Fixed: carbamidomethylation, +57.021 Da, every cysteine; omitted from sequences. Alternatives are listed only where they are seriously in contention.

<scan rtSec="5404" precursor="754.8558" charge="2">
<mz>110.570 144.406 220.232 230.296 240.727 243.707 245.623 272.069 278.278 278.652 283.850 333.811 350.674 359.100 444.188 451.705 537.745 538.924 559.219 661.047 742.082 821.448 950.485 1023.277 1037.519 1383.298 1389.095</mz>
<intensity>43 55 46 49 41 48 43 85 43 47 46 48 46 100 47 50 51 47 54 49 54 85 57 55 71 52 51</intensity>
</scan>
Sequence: CQ(-17.03)SLSEELEFRK
Conf.: weak, 40%
Competing matches: none of these, weak, 60%
Interpreted peaks: {"272.069": "b2", "359.100": "b3", "559.219": "b5", "821.448": "y6", "950.485": "y7", "1037.519": "y8"}

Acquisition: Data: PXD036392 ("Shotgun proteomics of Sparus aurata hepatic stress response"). The material is from Sparus aurata. Peptides were generated by digestion with trypsin. Instrument of acquisition: Q Exactive.